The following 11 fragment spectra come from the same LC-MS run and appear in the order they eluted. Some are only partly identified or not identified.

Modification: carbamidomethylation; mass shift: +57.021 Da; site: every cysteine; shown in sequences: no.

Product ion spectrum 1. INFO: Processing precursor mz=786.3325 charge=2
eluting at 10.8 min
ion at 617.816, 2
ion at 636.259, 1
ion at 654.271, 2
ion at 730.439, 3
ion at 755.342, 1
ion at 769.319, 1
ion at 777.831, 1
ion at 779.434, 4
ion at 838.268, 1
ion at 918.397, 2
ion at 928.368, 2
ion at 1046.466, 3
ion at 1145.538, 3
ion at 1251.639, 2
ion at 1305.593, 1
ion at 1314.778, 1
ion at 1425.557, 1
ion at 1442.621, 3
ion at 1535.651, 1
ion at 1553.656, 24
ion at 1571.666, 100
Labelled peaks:
| m/z | ion |
|---|---|
| 636.259 | b5-H2O |
| 654.271 | b5 |
| 755.342 | y6 |
| 777.831 | p-NH3^2 |
| 918.397 | y7 |
| 928.368 | b7-H2O |
| 1046.466 | y8 |
| 1145.538 | y9 |
| 1425.557 | b11 |
| 1442.621 | y11 |
| 1571.666 | p |
Match: EHCVQYEGCYVK
Confidence in the match: good
Next best: -
Calculated monoisotopic mass: 1570.6544 Da

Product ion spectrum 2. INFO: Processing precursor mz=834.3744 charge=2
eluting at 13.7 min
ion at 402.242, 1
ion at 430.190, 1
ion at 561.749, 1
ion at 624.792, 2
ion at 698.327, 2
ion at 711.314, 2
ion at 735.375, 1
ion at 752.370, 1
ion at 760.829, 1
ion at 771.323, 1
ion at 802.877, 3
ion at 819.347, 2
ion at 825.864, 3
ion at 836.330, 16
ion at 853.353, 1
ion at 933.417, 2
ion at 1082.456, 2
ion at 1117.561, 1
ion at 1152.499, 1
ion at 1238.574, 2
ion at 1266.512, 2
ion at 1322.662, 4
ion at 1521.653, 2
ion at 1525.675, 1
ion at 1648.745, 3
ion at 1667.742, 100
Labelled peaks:
| m/z | ion |
|---|---|
| 402.242 | y4 |
| 430.190 | b7^2 |
| 825.864 | p-NH3^2 |
| 1266.512 | b10 |
| 1521.653 | b13 |
| 1667.742 | p |
Match: KWDGPM[+15.9949]QYEDPTGK
Confidence in the match: tentative
Next best: -

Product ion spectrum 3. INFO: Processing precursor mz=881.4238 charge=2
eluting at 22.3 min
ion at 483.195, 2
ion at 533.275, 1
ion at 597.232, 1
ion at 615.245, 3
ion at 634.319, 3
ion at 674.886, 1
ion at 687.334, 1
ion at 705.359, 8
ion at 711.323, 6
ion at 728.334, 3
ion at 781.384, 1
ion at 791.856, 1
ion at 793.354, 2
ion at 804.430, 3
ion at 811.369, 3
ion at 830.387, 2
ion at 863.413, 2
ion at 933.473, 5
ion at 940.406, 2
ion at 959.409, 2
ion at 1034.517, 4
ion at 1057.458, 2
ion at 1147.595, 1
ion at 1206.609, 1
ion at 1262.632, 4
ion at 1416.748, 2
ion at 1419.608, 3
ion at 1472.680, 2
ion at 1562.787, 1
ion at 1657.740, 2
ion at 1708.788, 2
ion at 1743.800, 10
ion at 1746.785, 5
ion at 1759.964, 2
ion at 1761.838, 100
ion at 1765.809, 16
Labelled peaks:
| m/z | ion |
|---|---|
| 483.195 | b5-NH3 |
| 533.275 | y5 |
| 597.232 | b6-H2O |
| 615.245 | b6 |
| 634.319 | y6 |
| 687.334 | y7-H2O |
| 705.359 | y7 |
| 728.334 | b7 |
| 781.384 | y15^2 |
| 804.430 | y8 |
| 811.369 | b8-H2O |
| 933.473 | y9 |
| 940.406 | b9-H2O |
| 1034.517 | y10 |
| 1147.595 | y11 |
| 1262.632 | y12 |
| 1472.680 | b15 |
| 1761.838 | p |
Match: EANGQDLTEVATGSVDR
Confidence in the match: firm
Next best: -
Calculated monoisotopic mass: 1760.8177 Da

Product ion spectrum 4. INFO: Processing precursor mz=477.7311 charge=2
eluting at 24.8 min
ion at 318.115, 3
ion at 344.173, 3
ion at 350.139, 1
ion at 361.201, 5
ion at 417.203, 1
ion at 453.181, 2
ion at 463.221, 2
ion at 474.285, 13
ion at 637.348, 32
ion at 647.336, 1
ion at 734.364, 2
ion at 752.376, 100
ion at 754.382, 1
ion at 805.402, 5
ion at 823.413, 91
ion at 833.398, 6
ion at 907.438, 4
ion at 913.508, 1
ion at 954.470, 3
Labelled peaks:
| m/z | ion |
|---|---|
| 318.115 | b3 |
| 344.173 | y2-NH3 |
| 350.139 | ADY internal |
| 361.201 | y2 |
| 463.221 | ADYI internal |
| 474.285 | y3 |
| 637.348 | y4 |
| 734.364 | y5-H2O |
| 752.376 | y5 |
| 805.402 | y6-H2O |
| 823.413 | y6 |
Match: MADYIWR
Confidence in the match: firm
Next best: -
Calculated monoisotopic mass: 953.4429 Da

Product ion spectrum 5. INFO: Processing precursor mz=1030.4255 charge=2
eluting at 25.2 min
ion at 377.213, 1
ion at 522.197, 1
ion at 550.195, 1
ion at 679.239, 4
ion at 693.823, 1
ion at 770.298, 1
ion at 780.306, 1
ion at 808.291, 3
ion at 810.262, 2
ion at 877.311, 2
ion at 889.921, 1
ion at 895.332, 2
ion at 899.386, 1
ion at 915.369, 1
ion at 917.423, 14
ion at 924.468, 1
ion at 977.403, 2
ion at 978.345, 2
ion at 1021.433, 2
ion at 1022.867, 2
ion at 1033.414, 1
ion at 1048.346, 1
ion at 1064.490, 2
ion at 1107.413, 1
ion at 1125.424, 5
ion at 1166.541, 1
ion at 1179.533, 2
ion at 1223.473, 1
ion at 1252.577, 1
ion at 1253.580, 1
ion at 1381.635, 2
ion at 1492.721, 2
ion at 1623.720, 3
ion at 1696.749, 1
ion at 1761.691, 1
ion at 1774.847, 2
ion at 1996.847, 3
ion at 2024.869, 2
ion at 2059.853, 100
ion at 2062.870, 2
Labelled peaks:
| m/z | ion |
|---|---|
| 550.195 | b4 |
| 679.239 | b5 |
| 808.291 | b6 |
| 877.311 | b7-H2O |
| 917.423 | y8 |
| 978.345 | b8-H2O |
| 1021.433 | p-H2O^2 |
| 1064.490 | y9 |
| 1125.424 | b9-H2O |
| 1252.577 | y11 |
| 1253.580 | y11 iso1 |
| 1381.635 | y12 |
| 1696.749 | y14 |
| 2059.853 | p |
Match: M[+15.9949]TDWEESTFPAEDQETK
Confidence in the match: good
Next best: -
Calculated monoisotopic mass: 2058.8364 Da

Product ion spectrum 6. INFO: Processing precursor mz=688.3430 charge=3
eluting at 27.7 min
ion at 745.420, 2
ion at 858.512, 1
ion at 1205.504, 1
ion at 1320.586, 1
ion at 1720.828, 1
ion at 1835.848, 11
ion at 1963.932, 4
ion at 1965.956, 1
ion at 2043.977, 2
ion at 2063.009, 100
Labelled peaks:
| m/z | ion |
|---|---|
| 745.420 | y7 |
| 858.512 | y8 |
| 1205.504 | b9 |
| 1720.828 | y14 |
| 1835.848 | y15 |
| 1963.932 | y16 |
| 2063.009 | p |
Match: VKDEYCLCHLATGDILR
Confidence in the match: good
Next best: -
Calculated monoisotopic mass: 2061.9976 Da

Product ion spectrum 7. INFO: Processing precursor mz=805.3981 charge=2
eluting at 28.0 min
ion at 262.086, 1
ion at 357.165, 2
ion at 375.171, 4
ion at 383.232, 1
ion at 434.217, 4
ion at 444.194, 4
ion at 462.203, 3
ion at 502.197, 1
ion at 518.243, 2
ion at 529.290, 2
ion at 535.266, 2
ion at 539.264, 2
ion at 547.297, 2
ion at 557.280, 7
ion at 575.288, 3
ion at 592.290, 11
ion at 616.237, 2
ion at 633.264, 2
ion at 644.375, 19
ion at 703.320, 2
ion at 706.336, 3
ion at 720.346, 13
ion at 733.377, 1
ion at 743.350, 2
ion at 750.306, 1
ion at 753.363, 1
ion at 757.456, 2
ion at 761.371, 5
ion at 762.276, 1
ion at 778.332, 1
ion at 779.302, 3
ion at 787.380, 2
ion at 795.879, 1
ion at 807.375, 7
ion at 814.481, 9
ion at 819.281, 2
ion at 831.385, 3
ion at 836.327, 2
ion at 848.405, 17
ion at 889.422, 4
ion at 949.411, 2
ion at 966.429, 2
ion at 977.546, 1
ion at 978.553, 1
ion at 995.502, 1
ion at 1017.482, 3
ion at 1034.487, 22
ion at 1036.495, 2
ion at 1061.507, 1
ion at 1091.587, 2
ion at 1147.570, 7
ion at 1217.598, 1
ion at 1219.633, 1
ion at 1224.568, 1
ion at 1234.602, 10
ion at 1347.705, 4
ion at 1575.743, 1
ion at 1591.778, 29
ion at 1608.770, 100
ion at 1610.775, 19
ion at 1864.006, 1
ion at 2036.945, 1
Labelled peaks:
| m/z | ion |
|---|---|
| 502.197 | b4-NH3 |
| 616.237 | b5-NH3 |
| 633.264 | b5 |
| 644.375 | y6 |
| 757.456 | y7 |
| 779.302 | b6-NH3 |
| 814.481 | y8 |
| 836.327 | b7-NH3 |
| 949.411 | b8-NH3 |
| 966.429 | b8 |
| 977.546 | y9 |
| 1091.587 | y10 |
Match: QFNENYGLPSTALR
Confidence in the match: good
Next best: -
Calculated monoisotopic mass: 1608.7896 Da | Source protein: Zinc finger SWIM domain-containing protein 7 (AM587_10015840, A0A0W8BMG7) | Location: 216-229 | Taxon: Phytophthora nicotianae

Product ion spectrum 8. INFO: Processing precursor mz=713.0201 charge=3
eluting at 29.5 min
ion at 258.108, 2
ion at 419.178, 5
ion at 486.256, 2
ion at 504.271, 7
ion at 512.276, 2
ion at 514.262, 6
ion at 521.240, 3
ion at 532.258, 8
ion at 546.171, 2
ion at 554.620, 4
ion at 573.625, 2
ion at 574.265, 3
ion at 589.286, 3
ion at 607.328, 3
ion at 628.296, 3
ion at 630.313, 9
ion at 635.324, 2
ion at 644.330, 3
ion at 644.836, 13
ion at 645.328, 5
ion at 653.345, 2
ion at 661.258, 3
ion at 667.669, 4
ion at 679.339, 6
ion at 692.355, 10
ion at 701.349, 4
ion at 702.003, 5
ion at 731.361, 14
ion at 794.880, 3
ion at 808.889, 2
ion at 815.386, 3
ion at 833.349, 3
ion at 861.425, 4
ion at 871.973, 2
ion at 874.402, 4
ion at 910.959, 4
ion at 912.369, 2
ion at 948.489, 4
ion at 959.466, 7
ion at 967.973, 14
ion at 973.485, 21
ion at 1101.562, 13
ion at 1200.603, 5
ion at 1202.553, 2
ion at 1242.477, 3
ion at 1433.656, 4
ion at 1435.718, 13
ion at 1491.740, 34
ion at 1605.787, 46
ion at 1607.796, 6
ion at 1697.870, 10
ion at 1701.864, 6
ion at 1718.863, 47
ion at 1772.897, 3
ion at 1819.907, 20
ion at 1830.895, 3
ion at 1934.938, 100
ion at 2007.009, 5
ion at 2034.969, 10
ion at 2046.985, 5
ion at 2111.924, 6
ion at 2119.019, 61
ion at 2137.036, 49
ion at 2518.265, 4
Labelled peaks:
| m/z | ion |
|---|---|
| 419.178 | b4 |
| 504.271 | a5 |
| 532.258 | b5 |
| 628.296 | b6-H2O |
| 630.313 | y5 |
| 635.324 | y11-H2O^2 |
| 644.330 | y11^2 |
| 731.361 | y6 |
| 794.880 | y14-NH3^2 |
| 959.466 | y17-NH3^2 |
| 967.973 | y17^2 |
| 973.485 | y8 |
| 1200.603 | y10 |
| 1491.740 | y13 |
| 1605.787 | y14 |
| 1718.863 | y15 |
| 1819.907 | y16 |
| 1934.938 | y17 |
| 2137.036 | p |
Match: TTDTLNGFSVQLETGNHFR
Confidence in the match: firm
Next best: -
Calculated monoisotopic mass: 2136.0236 Da

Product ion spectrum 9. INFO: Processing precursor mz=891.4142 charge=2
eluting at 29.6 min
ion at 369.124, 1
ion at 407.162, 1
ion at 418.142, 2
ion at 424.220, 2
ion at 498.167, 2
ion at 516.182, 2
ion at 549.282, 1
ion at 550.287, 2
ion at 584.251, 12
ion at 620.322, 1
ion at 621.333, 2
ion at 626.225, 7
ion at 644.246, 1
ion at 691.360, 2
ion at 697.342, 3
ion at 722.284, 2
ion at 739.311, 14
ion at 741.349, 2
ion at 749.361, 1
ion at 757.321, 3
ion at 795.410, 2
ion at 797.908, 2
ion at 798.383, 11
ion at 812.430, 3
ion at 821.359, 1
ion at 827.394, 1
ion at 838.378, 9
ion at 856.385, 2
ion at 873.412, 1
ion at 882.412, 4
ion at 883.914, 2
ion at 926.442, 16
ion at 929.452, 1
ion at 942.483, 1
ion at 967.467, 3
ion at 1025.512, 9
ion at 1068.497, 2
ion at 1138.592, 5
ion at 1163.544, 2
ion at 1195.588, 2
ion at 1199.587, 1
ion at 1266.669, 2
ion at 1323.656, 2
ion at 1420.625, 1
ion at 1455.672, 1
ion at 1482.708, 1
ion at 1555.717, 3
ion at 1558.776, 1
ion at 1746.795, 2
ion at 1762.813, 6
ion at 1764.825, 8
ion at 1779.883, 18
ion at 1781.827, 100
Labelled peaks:
| m/z | ion |
|---|---|
| 369.124 | b3-H2O |
| 418.142 | CEQ internal |
| 424.220 | y3 |
| 498.167 | b4-H2O |
| 516.182 | b4 |
| 584.251 | y4 |
| 626.225 | b5-H2O |
| 644.246 | b5 |
| 697.342 | y5 |
| 739.311 | b6-H2O |
| 757.321 | b6 |
| 798.383 | y6 |
| 838.378 | b7-H2O |
| 856.385 | b7 |
| 882.412 | p-H2O^2 |
| 926.442 | y7 |
| 1025.512 | y8 |
| 1138.592 | y9 |
| 1266.669 | y10 |
| 1555.717 | y12 |
| 1781.827 | p |
Match: EPCEQLVQTICNYK
Confidence in the match: firm
Next best: -
Calculated monoisotopic mass: 1780.8124 Da

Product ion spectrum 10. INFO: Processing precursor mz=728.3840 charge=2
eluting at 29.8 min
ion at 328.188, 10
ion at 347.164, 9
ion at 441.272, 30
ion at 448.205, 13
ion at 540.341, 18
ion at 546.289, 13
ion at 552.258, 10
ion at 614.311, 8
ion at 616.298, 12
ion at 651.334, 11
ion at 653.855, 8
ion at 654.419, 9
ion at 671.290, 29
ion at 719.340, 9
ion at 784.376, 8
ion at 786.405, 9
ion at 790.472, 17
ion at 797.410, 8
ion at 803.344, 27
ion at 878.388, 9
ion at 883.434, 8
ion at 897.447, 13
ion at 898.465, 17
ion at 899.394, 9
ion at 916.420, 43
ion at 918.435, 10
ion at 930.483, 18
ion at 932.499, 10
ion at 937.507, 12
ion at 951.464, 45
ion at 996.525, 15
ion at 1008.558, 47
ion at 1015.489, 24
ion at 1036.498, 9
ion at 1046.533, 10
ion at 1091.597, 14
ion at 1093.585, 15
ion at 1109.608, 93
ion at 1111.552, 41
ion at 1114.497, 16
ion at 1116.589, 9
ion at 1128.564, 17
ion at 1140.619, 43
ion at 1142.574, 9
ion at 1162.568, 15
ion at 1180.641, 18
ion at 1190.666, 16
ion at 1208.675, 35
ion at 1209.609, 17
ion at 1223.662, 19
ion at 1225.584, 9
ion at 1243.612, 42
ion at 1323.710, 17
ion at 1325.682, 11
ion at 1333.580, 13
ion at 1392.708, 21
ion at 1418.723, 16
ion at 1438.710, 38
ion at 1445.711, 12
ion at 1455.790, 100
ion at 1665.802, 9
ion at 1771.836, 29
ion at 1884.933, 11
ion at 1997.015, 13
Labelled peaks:
| m/z | ion |
|---|---|
| 328.188 | b3 |
| 441.272 | b4 |
| 448.205 | y4 |
| 540.341 | b5 |
| 803.344 | y7 |
| 899.394 | y8-NH3 |
| 916.420 | y8 |
| 1008.558 | b9 |
| 1015.489 | y9 |
| 1091.597 | b10-H2O |
| 1109.608 | b10 |
| 1111.552 | y10-NH3 |
| 1128.564 | y10 |
| 1190.666 | b11-H2O |
| 1208.675 | b11 |
| 1225.584 | y11-H2O |
| 1243.612 | y11 |
| 1323.710 | b12 |
Match: LVDLVLHM[+15.9949]ATVDN
Confidence in the match: firm
Next best: -
Calculated monoisotopic mass: 1454.7439 Da

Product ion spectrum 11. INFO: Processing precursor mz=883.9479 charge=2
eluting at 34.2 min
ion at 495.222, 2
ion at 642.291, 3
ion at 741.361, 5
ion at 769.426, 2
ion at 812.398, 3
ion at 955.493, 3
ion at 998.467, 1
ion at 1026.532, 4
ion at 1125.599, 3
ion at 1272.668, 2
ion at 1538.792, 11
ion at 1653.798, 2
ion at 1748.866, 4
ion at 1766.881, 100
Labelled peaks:
| m/z | ion |
|---|---|
| 495.222 | b4 |
| 642.291 | b5 |
| 741.361 | b6 |
| 769.426 | y7 |
| 812.398 | b7 |
| 955.493 | y9 |
| 998.467 | b9 |
| 1026.532 | y10 |
| 1125.599 | y11 |
| 1272.668 | y12 |
| 1653.798 | y15 |
| 1766.881 | p |
Match: LDHEFVAADFGSAIFK
Confidence in the match: good
Next best: -
Calculated monoisotopic mass: 1765.8675 Da

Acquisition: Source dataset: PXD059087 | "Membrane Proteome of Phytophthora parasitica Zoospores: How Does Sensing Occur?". The specimen is from Phytophthora nicotianae. Recorded for this sample: material: zoospore flagella membrane fraction; time: zoospore stage; medium: V8 liquid medium, then 2% water agar for 7 days, zoospores released in water; extract: membrane-enriched (Mem-PER), SDS-PAGE gel band in-gel tryptic digest. Protease used: trypsin. For these measurements the instrument was timsTOF Pro.